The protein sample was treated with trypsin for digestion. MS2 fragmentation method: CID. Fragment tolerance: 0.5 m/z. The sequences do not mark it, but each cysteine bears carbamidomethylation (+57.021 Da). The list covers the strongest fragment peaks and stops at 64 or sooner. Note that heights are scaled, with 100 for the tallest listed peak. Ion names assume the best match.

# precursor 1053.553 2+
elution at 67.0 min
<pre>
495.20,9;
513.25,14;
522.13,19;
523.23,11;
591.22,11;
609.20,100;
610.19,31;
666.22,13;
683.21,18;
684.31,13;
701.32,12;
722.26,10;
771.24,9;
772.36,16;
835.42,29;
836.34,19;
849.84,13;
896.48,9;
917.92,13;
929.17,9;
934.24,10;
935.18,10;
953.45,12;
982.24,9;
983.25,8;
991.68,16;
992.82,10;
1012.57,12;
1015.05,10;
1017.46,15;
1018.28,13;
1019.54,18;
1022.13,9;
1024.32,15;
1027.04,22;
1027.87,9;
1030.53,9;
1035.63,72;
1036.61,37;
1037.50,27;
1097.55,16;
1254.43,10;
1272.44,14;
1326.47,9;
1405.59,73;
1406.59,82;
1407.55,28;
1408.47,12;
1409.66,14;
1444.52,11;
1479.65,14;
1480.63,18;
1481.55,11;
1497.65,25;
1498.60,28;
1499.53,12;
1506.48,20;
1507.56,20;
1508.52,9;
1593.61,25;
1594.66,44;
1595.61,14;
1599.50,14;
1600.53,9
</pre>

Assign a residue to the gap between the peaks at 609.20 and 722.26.
That is a gap of 113.06, so it matches leucine or isoleucine (L/I) (residue mass 113.08).

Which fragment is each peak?
522.13 [y_4], 609.20 [y_5], 722.26 [y_6], 835.42 [y_7], 1035.63 [y_9], 1405.59 [y_13], 1506.48 [y_14], 1593.61 [y_15], 917.92 [y_17^2+], 953.45 [y_18^2+], 513.25 [b_5], 701.32 [b_7], 1497.65 [b_15], 591.22 [y_5-H2O], 1017.46 [y_9-H2O], 495.20 [b_5-H2O], 683.21 [b_7-H2O], 1254.43 [b_13-NH3], 1479.65 [b_15-H2O], 1480.63 [b_15-NH3], 610.19 [y_5 isotope], 836.34 [y_7 isotope], 1036.61 [y_9 isotope], 1481.55 [b_15-NH3 isotope], 1498.60 [b_15 isotope], 1507.56 [y_14 isotope]

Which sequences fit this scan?
SIAQISTPDASSILISPYDK
Estimated confidence: 95%